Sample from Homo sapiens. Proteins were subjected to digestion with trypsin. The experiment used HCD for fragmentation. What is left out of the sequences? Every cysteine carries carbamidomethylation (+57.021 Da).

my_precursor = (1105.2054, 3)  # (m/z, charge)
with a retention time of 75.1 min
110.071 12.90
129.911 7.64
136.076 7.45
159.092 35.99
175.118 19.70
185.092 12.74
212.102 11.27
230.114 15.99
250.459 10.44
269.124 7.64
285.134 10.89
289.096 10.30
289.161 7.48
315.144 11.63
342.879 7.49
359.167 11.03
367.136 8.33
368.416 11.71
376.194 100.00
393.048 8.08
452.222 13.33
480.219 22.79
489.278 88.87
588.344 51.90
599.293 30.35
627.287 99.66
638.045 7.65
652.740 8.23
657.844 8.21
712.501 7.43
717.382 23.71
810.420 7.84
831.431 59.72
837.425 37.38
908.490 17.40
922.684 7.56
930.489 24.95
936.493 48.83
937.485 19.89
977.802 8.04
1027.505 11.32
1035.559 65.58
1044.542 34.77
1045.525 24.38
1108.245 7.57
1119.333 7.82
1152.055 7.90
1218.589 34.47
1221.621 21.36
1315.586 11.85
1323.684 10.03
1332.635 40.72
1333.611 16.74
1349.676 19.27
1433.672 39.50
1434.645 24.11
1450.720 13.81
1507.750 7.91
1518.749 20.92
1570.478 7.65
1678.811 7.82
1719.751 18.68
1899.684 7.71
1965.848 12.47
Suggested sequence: (carb)-LNDHFPLVVWQTGSGTQTNMNVNEVISNR, good, 90%
Modifications: carbamylation on the N-terminus; Molecular formula: C142H221N43O47S; Precursor mass error: -0.1 ppm; Backbone bonds with an ion: 8 of 28; Taxon: Homo sapiens; Measured neutral mass: 3312.594 Da; Stretches of unproven order: L1-M20, N21-V22
Assigned peaks:
376.194 y3+
489.278 y4+
831.431 y7+
588.344 y5+
159.092 W immonium
1044.542 y9+
717.382 y6+
175.118 y1+
110.071 H immonium
1027.505 y9-NH3+
359.167 y3-NH3+
367.136 int NDH
289.161 y2+